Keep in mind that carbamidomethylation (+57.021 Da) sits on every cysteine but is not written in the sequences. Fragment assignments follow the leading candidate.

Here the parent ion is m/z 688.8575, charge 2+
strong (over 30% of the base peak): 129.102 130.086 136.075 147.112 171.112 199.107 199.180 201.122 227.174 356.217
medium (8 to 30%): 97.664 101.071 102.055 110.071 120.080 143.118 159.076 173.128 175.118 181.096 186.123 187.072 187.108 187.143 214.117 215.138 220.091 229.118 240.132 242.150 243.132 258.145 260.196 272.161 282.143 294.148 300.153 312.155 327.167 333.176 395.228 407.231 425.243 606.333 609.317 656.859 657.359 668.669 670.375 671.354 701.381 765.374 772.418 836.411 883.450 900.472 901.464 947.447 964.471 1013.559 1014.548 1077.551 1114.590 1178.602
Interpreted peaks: 101.071 imm Q | 102.055 imm E | 129.102 y1-H2O | 130.086 y1-NH3 | 147.112 y1 | 171.112 a2 | 181.096 b2-H2O | 199.107 b2 | 272.161 a3 | 282.143 b3-H2O | 294.148 y2 | 300.153 b3 | 395.228 b4-H2O | 407.231 y3 | 656.859 precursor-CH4SO^2 | 657.359 precursor-CH4SO^2 iso1 | 701.381 y6-CH4SO | 765.374 y6 | 772.418 y7-CH4SO | 836.411 y7 | 900.472 y8-CH4SO | 947.447 y8-NH3 | 964.471 y8 | 1013.559 y9-CH4SO | 1077.551 y9 | 1178.602 y10
Rank 1: TPTLQATQELM(+15.99)K
ID confidence: 99%
PTMs: oxidation on M11 | Elemental formula: C58H101N15O21S | Theoretical neutral mass: 1375.7017 Da | Precursor error: -0.9 ppm | Backbone bonds with an ion: 8 of 11 | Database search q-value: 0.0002 | Observed mass: 1375.700 Da

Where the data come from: Protease used: trypsin. The spectra come from Q Exactive Plus, and fragmentation was by HCD.